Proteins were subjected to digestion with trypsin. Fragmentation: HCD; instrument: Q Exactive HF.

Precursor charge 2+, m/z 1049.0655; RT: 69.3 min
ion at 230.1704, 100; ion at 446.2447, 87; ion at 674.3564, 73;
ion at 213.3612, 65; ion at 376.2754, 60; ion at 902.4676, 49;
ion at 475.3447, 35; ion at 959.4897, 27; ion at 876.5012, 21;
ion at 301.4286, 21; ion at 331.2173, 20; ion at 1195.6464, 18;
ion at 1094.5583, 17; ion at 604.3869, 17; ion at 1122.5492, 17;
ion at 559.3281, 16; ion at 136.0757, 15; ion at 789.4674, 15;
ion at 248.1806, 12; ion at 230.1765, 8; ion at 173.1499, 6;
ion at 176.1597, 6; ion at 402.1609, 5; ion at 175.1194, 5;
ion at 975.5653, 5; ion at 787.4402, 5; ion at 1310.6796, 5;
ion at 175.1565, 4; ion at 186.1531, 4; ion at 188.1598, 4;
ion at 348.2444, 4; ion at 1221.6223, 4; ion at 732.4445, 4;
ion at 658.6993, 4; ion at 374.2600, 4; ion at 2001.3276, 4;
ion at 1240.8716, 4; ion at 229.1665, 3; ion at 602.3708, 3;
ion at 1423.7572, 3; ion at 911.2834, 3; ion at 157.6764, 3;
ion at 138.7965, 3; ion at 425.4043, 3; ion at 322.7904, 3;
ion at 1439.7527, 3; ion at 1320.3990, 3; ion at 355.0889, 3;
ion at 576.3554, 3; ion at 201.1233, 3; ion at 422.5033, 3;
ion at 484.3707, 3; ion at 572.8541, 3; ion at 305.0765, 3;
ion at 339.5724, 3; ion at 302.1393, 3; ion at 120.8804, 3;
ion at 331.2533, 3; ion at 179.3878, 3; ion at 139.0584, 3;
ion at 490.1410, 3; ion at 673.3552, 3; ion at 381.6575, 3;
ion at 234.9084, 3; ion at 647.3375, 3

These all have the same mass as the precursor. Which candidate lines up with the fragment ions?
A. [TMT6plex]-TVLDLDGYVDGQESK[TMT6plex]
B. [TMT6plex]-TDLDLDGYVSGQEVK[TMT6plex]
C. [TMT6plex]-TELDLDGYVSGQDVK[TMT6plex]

B, which is [TMT6plex]-TDLDLDGYVSGQEVK[TMT6plex]. Matches among the b and y ions: 2 for A, 19 for B and 3 for C.

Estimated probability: 0.99
Assigned peaks: 376.2754 -> y_1 | 475.3447 -> y_2 | 604.3869 -> y_3 | 732.4445 -> y_4 | 789.4674 -> y_5 | 876.5012 -> y_6 | 975.5653 -> y_7 | 1195.6464 -> y_9 | 1310.6796 -> y_10 | 1423.7572 -> y_11 | 331.2173 -> b_1 | 446.2447 -> b_2 | 559.3281 -> b_3 | 674.3564 -> b_4 | 787.4402 -> b_5 | 902.4676 -> b_6 | 959.4897 -> b_7 | 1122.5492 -> b_8 | 1221.6223 -> b_9 | 1094.5583 -> a_8 | 402.1609 -> int SGQE | 136.0757 -> imm(Y) | 230.1704 -> tag ion